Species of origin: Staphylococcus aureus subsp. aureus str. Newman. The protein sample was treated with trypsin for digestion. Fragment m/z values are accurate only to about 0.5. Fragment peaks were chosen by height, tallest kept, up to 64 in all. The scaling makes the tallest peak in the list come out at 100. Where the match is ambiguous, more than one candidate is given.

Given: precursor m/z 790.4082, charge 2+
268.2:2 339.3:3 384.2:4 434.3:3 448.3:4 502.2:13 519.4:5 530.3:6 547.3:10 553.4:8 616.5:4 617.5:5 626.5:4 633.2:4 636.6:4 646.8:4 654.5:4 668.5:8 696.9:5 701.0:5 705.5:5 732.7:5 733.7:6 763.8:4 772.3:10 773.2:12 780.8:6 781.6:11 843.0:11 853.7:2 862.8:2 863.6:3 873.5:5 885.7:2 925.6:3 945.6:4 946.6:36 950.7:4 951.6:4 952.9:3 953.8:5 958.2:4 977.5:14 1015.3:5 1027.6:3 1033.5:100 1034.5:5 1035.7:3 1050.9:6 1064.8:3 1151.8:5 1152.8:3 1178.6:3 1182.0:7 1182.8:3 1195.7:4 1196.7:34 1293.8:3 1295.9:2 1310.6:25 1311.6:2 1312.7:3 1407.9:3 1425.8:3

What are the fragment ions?
y2 +LK[Label:13C(6)15N(2)]	268.2
y5 +ATL	553.4
y6 +D	668.5
y8 +YD	946.6
y9 +S	1033.5
y10 +Y	1196.7
y11 +N	1310.6
y12²⁺ +V	705.5
b4	384.2
b5 +Y	547.3
b9	1027.6
b12 +ATL	1312.7
b13 +L	1425.8
y10-H2O	1178.6
b5-NH3	530.3
b6-H2O	616.5
b6-NH3	617.5
b13-H2O	1407.9
a5	519.4
p-H2O²⁺	781.6
y9 M+1	1034.5
y11 M+1	1311.6

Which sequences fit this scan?
LGVNYSYDDATLLK[Label:13C(6)15N(2)]
Estimated probability: 0.99
Also possible: n/a

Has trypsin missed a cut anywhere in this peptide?
No, none.

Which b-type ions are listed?
b4, b5, b9, b12 and b13.

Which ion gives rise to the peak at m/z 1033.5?
m/z: 1033.5 | Ion: y9 | Description: the last 9 residues (SYDDATLLK), charge 1+